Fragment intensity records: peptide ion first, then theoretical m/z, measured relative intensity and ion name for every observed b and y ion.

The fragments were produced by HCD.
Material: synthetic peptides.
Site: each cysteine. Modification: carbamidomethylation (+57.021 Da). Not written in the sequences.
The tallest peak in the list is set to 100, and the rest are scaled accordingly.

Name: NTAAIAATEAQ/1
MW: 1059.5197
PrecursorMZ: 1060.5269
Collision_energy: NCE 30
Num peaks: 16
147.0764 7 y1
216.0979 26 b2
218.1135 14 y2
287.1350 30 b3
347.1561 3 y3
358.1721 100 b4
448.2038 6 y4
471.2562 39 b5
519.2409 4 y5
542.2933 29 b6
590.2780 6 y6
613.3304 12 b7
703.3621 2 y7
714.3781 6 b8
843.4207 3 b9
914.4578 2 b10

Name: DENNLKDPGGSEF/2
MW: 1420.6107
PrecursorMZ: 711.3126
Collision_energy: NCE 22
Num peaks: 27
166.0863 41 y1
245.0768 25 b2
295.1288 28 y2
359.1198 16 b3
382.1609 13 y3
439.1823 8 y4
473.1627 38 b4
496.2038 4 y5
520.7358 8 b10++
564.2518 24 b11++
586.2467 100 b5
589.2778 27 y11++
593.2566 87 y6
628.7731 94 b12++
653.7991 3 y12++
708.2835 40 y7
714.3417 11 b6
829.3687 81 b7
836.3785 100 y8
926.4214 4 b8
949.4625 28 y9
983.4429 16 b9
1040.4644 22 b10
1063.5055 15 y10
1127.4963 34 b11
1177.5483 10 y11
1256.5389 18 b12

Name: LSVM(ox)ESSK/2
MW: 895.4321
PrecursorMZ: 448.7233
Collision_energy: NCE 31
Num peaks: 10
147.1128 7 y1
201.1234 30 b2
234.1448 10 y2
321.1768 20 y3
348.6653 14 y6++
392.1813 3 y7++
450.2195 16 y4
597.2549 48 y5
696.3232 47 y6
783.3553 100 y7

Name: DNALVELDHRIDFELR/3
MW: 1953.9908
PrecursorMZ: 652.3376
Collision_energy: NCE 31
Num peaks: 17
175.1190 7 y1
230.0771 60 b2
288.2030 23 y2
301.1143 54 b3
414.1983 10 b4
474.7667 2 y7++
513.2667 2 b5
543.2961 76 y8++
564.3140 16 y4
600.8096 6 y9++
657.3517 17 y10++
679.3409 2 y5
721.8730 55 y11++
771.4072 100 y12++
792.4250 3 y6
827.9492 48 y13++
863.4678 27 y14++

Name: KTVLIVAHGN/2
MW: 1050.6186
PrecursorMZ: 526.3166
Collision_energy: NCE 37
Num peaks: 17
133.0608 4 y1
190.0822 7 y2
230.1499 14 b2
327.1411 100 y3
329.2183 8 b3
398.1783 48 y4
431.7791 5 b8++
442.3024 7 b4
460.2898 4 b9++
497.2467 30 y5
555.3865 5 b5
610.3307 22 y6
654.4549 4 b6
723.4148 18 y7
725.4920 11 b7
822.4832 14 y8
923.5309 11 y9

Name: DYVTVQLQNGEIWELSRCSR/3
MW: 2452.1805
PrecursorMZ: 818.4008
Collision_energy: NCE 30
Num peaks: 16
175.1190 3 y1
279.0975 42 b2
378.1660 13 b3
479.2137 10 b4
578.2827 2 y4
696.8381 17 y11++
753.8596 13 y12++
778.3988 4 y6
817.8888 23 y13++
819.4247 100 b7
874.4308 20 y14++
938.4598 44 y15++
987.9943 23 y16++
1038.5182 34 y17++
1088.0524 6 y18++
1247.5902 2 b11

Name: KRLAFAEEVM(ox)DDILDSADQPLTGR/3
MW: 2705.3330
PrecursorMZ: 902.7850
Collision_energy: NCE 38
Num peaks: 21
175.1190 69 y1
232.1404 26 y2
285.2033 7 b2
333.1881 28 y3
446.2722 9 y4
469.3245 12 b4
473.2613 19 b8++
522.7955 14 b9++
543.3250 84 y5
616.3929 15 b5
671.3835 100 y6
687.4301 19 b6
711.3401 18 b12++
786.4105 31 y7
816.4727 32 b7
857.4476 21 y8
944.4796 65 y9
945.5153 94 b8
1044.5836 21 b9
1059.5065 58 y10
1172.5906 37 y11

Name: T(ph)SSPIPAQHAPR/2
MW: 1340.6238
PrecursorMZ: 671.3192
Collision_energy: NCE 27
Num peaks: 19
175.1190 1 y1
269.0533 4 b2
272.1717 9 y2
343.2088 5 y3
356.0854 2 b3
388.7117 37 y7++
445.2538 2 y8++
480.2677 6 y4
493.7802 60 y9++
537.2961 18 y10++
566.2222 2 b5
580.8122 10 y11++
608.3263 5 y5
679.3634 3 y6
776.4162 100 y7
889.5002 5 y8
986.5530 29 y9
1070.4667 2 b10
1073.5851 1 y10

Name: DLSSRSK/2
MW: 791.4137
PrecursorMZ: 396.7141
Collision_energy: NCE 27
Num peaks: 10
147.1128 2 y1
229.1183 14 b2
234.1448 1 y2
282.6586 8 y5++
316.1503 1 b3
339.2007 15 y6++
390.2459 1 y3
477.2780 13 y4
564.3100 100 y5
646.3155 1 b6

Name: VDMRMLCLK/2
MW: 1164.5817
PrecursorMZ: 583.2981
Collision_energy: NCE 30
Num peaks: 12
147.1128 13 y1
215.1026 2 b2
260.1969 7 y2
420.2275 4 y3
453.7033 2 b7++
476.2505 100 y7++
533.7639 5 y8++
633.2847 2 b5
746.3688 7 b6
906.3994 11 b7
1019.4835 10 b8
1066.5206 3 y8

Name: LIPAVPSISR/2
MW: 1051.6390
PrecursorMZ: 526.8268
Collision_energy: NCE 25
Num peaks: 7
227.1754 5 b2
329.6978 1 y6++
413.7427 100 y8++
559.3198 20 y5
658.3882 4 y6
729.4254 2 y7
826.4781 16 y8

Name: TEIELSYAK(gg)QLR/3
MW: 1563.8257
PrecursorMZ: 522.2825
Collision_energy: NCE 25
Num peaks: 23
175.1190 12 y1
231.0975 86 b2
288.2030 9 y2
329.7034 8 y4++
344.1816 7 b3
365.2219 15 y5++
416.2616 21 y3
446.7536 16 y6++
473.2242 7 b4
490.2696 17 y7++
546.8116 33 y8++
586.3083 3 b5
611.3329 32 y9++
658.3995 22 y4
667.8750 100 y10++
673.3403 4 b6
729.4366 21 y5
732.3963 9 y11++
836.4036 1 b7
892.4999 10 y6
979.5320 15 y7
1092.6160 9 y8
1221.6586 2 y9

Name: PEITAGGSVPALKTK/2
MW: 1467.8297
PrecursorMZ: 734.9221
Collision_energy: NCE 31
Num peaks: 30
147.1128 3 y1
227.1026 100 b2
248.1605 13 y2
340.1867 44 b3
376.2554 12 y3
441.2344 14 b4
489.3395 5 y4
512.2715 11 b5
514.8086 3 y11++
560.3766 2 y5
565.3324 6 y12++
569.2930 3 b6
621.8745 10 y13++
626.3144 2 b7
657.4294 52 y6
661.8694 2 b14++
686.3958 3 y14++
713.3464 3 b8
756.4978 5 y7
812.4149 5 b9
843.5298 6 y8
900.5513 14 y9
957.5728 53 y10
980.5048 2 b11
1028.6099 33 y11
1093.5887 2 b12
1129.6576 46 y12
1221.6837 2 b13
1242.7416 17 y13
1371.7842 3 y14